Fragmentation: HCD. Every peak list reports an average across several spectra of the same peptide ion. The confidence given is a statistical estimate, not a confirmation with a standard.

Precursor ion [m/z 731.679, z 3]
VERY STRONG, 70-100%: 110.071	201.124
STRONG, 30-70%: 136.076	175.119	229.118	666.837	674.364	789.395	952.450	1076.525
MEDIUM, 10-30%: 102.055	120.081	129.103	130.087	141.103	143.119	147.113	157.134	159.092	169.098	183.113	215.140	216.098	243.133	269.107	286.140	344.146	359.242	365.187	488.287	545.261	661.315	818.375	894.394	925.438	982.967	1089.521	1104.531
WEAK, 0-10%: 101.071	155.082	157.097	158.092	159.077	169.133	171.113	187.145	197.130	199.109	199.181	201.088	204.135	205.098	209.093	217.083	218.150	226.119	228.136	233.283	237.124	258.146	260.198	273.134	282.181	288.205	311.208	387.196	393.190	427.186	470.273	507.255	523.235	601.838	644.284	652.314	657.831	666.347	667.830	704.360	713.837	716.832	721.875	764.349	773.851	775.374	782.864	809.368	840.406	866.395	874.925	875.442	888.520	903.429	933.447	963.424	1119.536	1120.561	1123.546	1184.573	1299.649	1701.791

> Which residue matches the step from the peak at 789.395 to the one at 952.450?
Delta = 163.055; match: tyrosine (Y) (residue mass 163.063).

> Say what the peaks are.
y(1) 175.119 | y(2) 288.205 | y(3) 359.242 | y(4) 488.287 | y(5) 674.364 | y(6) 789.395 | y(7) 952.450 | y(8) 1089.521 | y(8)^2+ 545.261 | y(10) 1299.649 | y(12)^2+ 782.864 | y(13)^2+ 818.375 | y(14)^2+ 874.925 | y(15)^2+ 925.438 | y(16)^2+ 982.967 | b(2) 229.118 | b(3) 344.146 | b(8) 894.394 | b(10) 1104.531 | y(1)-NH3 158.092 | y(4)-H2O 470.273 | y(9)-H2O 1184.573 | y(11)-H2O^2+ 716.832 | y(12)-H2O^2+ 773.851 | y(13)-H2O^2+ 809.368 | y(14)-NH3^2+ 866.395 | b(4)-H2O 427.186 | a(2) 201.124 | a(10) 1076.525 | internal TI-CO 187.145 | internal TI-H2O 197.130 | internal EA 201.088 | internal TI 215.140 | internal DT 217.083 | immonium E 102.055 | immonium H 110.071 | immonium Y 136.076 | immonium W 159.092

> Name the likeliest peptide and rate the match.
  DLDTIANEPLHYDWEALR, carrying a sodium ion in place of a proton (+21.982 Da) at an undetermined site [99%]

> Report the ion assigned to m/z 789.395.
m/z 789.395 is y(6): the last 6 residues (DWEALR), charge 1+.

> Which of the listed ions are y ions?
y1, y2, y3, y4, y5, y6, y7, y8, y10, y12, y13, y14, y15 and y16.

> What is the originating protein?
Ribonucleoside-diphosphate reductase 1 subunit alpha (nrdA, P00452), residues 586 to 603.

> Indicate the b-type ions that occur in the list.
b2, b3, b8 and b10.